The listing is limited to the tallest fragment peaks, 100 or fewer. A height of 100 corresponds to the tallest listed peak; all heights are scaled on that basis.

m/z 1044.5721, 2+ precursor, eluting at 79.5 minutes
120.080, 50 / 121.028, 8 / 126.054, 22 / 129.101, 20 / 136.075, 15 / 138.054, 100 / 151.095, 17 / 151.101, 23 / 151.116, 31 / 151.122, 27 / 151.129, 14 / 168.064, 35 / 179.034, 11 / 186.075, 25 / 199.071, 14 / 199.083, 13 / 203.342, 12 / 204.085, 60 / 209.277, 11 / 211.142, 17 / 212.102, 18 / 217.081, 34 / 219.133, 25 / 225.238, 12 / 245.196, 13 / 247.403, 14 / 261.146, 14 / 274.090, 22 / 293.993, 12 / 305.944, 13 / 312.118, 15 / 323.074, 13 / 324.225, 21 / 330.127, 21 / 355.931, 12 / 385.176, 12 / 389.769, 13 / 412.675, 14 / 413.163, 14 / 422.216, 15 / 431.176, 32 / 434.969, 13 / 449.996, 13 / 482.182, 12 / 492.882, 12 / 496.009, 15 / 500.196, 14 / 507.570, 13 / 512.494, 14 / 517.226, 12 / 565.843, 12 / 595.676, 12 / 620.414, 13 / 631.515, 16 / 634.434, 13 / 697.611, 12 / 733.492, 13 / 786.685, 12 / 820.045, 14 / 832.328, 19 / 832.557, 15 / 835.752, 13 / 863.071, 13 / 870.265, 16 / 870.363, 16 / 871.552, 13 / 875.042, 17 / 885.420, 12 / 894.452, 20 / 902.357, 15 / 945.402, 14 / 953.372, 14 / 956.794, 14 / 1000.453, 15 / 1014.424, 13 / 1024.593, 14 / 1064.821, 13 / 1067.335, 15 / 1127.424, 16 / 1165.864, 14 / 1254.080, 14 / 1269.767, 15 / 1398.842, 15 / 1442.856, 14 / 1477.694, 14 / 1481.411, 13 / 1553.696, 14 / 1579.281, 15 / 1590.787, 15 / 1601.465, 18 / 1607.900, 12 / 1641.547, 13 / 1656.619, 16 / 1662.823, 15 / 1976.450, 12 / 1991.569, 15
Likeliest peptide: (+42.01)-ATDTSQGELVHPKALPLIVG (0.90)
Calculated mass: 2087.1263 Da
Precursor mass error: +1.6 ppm
Bonds covered: 7 of 19
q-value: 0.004
Taxon: Homo sapiens
Measured neutral mass: 2087.130 Da
What each peak is: 431.176 b4; 330.127 b3; 832.328 b8; 1590.787 b15; 312.118 b3-H2O; 500.196 b5-H2O; 945.402 b9; 413.163 b4-H2O; 1477.694 b14; 1442.856 y14

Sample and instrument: Sample origin: Homo sapiens. Sample conditions: material: tumor tissue; clinical group: clear cell renal cell carcinoma; extract: HLA class II peptides (Tü39 and L243 immunoprecipitation). Digestion enzyme: none used. The spectra come from LTQ Orbitrap, and fragmentation was by HCD.